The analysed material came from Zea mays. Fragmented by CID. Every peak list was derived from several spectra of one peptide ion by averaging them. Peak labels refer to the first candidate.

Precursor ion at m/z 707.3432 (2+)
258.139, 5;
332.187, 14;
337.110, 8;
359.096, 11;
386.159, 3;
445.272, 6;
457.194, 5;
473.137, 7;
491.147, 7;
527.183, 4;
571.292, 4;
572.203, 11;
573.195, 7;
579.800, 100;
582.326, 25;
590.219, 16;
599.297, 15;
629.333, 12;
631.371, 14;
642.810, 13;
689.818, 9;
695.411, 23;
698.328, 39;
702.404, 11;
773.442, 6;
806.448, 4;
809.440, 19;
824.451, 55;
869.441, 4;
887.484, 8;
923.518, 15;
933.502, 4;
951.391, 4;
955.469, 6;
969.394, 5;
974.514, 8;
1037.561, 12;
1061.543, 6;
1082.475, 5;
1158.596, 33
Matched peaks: 332.187 y4, 445.272 y5 +I, 582.326 y6 +H, 695.411 y7 +I, 824.451 y8 +E, 923.518 y9 +V, 1037.561 y10 +N, 599.297 y11++ +C(+57.02), 642.810 y12++ +S, 491.147 b4, 590.219 b5 +V, 969.394 b8 +EIH, 1082.475 b9 +I, 258.139 y3-NH3, 806.448 y8-H2O, 359.096 b3-H2O, 473.137 b4-H2O, 572.203 b5-H2O, 573.195 b5-NH3, 951.391 b8-H2O, 698.328 precursor-H2O++
Best match: ESC(+57.02)NVEIHIGGAK
How sure: 99%
Other candidates: n/a
Share of listed intensity explained: 53% | Bond coverage: 9 of 12 | Order not fixed by the main ion series: G10-K13